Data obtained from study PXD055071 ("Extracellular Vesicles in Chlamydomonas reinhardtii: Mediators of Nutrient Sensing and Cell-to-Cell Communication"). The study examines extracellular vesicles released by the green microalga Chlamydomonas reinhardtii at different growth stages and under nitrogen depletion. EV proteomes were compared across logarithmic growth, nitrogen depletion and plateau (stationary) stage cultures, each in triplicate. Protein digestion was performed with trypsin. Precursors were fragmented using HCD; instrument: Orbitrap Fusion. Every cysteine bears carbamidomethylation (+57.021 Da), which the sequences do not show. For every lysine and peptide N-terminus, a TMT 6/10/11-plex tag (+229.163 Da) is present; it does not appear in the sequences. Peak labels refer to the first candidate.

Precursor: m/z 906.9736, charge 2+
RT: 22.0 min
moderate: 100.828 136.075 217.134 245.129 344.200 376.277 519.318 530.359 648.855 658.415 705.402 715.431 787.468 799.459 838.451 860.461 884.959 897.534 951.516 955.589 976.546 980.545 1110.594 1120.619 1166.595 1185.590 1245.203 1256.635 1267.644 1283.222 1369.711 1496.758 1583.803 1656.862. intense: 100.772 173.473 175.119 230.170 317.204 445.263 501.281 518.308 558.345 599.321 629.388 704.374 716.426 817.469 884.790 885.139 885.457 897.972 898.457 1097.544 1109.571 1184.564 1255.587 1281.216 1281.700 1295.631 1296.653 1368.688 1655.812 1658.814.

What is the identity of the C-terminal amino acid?
Arginine (R)

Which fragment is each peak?
y1 +R	175.119
y4 +PFV	518.308
y6 +GE	704.374
y9 +TYE	1097.544
y10 +S	1184.564
y11 +A	1255.587
y12 +L	1368.688
y13 +Q	1496.758
b1 +S	317.204
b2 +Q	445.263
b3 +L	558.345
b4 +A	629.388
b5 +S	716.426
b6 +T	817.469
b8 +YE	1109.571
b9 +G	1166.595
b10 +E	1295.631
y4-NH3	501.281
b6-H2O	799.459
a3	530.359
a10	1267.644
prec-H2O++	897.972
prec-NH3++	898.457
internal PF-CO	217.134
internal PF	245.129
internal PFV	344.200
immonium Y	136.075
intact tag	230.170

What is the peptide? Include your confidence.
SQLASTYEGEPFVR, probability 99%

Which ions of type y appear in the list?
y1, y4, y6, y9, y10, y11, y12 and y13.

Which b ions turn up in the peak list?
b1, b2, b3, b4, b5, b6, b8, b9 and b10.

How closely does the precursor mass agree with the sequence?
The calculated value is m/z 906.9701, and the resulting error is +3.8 ppm.